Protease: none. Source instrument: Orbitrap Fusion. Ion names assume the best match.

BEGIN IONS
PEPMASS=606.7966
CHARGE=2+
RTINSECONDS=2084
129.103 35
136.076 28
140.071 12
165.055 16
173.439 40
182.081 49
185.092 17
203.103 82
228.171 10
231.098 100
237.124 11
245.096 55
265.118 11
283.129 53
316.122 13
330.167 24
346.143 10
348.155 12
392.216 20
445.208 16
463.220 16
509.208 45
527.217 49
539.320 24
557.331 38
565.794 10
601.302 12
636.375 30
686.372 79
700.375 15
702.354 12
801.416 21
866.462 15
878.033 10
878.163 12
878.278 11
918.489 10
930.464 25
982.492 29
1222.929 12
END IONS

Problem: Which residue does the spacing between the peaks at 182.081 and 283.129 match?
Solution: The residue matching the gap of 101.048 is threonine (T), residue mass 101.048.

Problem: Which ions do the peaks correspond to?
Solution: 136.076 [imm(Y)]; 182.081 [y1+]; 203.103 [a2+]; 228.171 [int VK]; 231.098 [b2+]; 245.096 [int PM[Oxidation]]; 265.118 [y2-H2O+]; 283.129 [y2+]; 330.167 [b3+]; 346.143 [int PM[Oxidation]T]; 392.216 [b7++]; 463.220 [y4-CH4SO+]; 509.208 [y4-H2O+]; 527.217 [y4+]; 539.320 [b5-H2O+]; 557.331 [b5+]; 686.372 [b6+]; 866.462 [b8-CH4SO+]; 918.489 [y8-CH4SO+]; 930.464 [b8+]; 982.492 [y8+]

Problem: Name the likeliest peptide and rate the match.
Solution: TEVKVEPM[Oxidation]TY
Reliability: 0.99